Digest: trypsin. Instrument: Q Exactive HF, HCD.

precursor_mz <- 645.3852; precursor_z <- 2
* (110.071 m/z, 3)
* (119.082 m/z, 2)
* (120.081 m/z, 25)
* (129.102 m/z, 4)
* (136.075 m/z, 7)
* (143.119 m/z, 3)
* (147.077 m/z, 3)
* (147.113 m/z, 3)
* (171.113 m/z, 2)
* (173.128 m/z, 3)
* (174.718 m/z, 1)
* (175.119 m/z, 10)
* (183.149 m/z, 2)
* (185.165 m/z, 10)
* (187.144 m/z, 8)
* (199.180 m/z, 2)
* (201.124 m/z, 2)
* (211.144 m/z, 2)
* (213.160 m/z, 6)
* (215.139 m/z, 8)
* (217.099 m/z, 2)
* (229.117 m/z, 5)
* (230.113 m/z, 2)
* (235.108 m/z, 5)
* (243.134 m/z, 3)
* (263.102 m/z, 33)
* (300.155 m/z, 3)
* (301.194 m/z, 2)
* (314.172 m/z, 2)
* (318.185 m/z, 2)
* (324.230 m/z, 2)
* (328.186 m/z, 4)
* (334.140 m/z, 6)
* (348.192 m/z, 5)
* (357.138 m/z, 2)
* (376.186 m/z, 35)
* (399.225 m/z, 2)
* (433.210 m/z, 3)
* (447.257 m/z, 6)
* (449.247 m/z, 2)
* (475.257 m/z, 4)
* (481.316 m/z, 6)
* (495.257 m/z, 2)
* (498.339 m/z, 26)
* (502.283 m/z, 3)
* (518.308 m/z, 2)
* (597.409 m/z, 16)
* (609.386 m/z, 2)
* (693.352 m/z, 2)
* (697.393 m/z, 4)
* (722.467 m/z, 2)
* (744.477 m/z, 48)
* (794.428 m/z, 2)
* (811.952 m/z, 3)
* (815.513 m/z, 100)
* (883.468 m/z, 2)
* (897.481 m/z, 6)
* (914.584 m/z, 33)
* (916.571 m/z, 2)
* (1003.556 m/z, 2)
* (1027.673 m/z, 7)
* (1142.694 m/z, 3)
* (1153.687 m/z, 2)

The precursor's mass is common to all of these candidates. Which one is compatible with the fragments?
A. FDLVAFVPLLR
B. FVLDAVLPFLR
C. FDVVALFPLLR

A: FDLVAFVPLLR. Match counts for b and y ions: 11 for A, 5 for B and 5 for C.

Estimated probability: 99%
Annotation:
  120.08 immonium F
  143.12 internal VA-28
  171.11 internal VA
  175.12 y1
  183.15 internal PL-28
  185.17 internal LV-28
  201.12 internal DL-28
  211.14 internal PL
  213.16 internal LV
  229.12 internal DL
  235.11 a2
  263.10 b2
  324.23 internal PLL
  328.19 internal DLV
  348.19 a3
  376.19 b3
  399.23 internal DLVA
  447.26 a4
  475.26 b4
  481.32 y4-17
  498.34 y4
  597.41 y5
  744.48 y6
  815.51 y7
  914.58 y8
  1027.67 y9
  1142.69 y10